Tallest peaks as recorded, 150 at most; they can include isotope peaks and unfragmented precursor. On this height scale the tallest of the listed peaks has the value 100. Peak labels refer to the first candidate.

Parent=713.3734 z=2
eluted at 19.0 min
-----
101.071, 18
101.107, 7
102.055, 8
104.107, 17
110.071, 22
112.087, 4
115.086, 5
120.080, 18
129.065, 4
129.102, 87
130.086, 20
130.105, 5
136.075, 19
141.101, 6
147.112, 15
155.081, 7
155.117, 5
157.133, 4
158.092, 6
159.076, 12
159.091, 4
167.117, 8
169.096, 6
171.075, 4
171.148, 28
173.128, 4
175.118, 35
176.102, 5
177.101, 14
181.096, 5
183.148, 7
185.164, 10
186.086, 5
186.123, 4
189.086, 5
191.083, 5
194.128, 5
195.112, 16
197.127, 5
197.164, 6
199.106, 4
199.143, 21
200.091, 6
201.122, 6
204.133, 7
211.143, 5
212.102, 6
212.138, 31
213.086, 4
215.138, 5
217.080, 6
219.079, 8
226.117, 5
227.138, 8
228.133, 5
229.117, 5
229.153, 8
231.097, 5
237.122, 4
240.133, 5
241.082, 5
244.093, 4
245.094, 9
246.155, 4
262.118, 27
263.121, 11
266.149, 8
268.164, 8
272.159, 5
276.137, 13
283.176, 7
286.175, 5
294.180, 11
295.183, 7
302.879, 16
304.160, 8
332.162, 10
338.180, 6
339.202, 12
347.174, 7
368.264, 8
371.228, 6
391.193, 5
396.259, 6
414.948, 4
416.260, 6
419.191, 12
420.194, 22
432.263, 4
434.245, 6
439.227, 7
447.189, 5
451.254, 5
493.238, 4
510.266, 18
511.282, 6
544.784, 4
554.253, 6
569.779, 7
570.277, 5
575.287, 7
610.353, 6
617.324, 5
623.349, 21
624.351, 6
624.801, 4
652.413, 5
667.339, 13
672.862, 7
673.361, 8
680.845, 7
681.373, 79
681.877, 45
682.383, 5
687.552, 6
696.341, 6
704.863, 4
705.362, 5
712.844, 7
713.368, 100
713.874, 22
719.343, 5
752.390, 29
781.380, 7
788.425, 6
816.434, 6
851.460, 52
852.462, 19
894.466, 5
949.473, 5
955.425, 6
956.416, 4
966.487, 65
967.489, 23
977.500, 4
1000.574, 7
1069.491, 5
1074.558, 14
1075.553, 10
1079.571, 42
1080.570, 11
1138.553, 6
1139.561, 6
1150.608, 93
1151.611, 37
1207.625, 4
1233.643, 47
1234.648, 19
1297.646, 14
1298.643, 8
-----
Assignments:
175.118,y1
338.180,y2
439.227,y3
510.266,y4
623.349,y5
752.390,y6
851.460,y7
966.487,y8
1079.571,y9
1150.608,y10
1297.646,y11
276.137,b2
347.174,b3
575.287,b5
544.784,b10^2
158.092,y1-NH3
493.238,y4-NH3
1233.643,y11-CH4SO
212.138,b2-CH4SO
283.176,b3-CH4SO
396.259,b4-CH4SO
610.353,b6-CH4SO
101.107,a1
681.373,p-CH4SO^2
704.863,p-NH3^2
713.368,p^2
268.164,internal IAT-H2O
286.175,internal IAT
332.162,internal M(ox)AL
447.189,internal M(ox)ALD
102.055,imm. E
112.087,imm. R-NH3
136.075,imm. Y
624.351,y5 isotope
681.877,p-CH4SO^2 isotope
682.383,p-CH4SO^2 2nd isotope
705.362,p-NH3^2 isotope
713.874,p^2 isotope
852.462,y7 isotope
967.489,y8 isotope
1080.570,y9 isotope
1151.611,y10 isotope
1234.648,y11-CH4SO isotope
1298.643,y11 isotope
Rank 1: KM(ox)ALDVEIATYR, 99%
Modifications: oxidation on M2; Molecular formula: C62H104N16O20S; Calculated mass: 1424.7334 Da; Matched intensity: 52%; Bonds covered: 11 of 11; Stretches of unproven order: none

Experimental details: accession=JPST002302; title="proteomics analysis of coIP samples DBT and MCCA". The sample under study is from Mus musculus. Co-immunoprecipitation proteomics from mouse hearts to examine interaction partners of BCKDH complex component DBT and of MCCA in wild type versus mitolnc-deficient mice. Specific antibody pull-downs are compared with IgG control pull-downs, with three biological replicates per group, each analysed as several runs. The sample: genotype: wild type; treatment: anti-MCCA antibody pull-down. The protein sample was treated with trypsin for digestion. The spectra come from Q Exactive, and fragmentation was by HCD.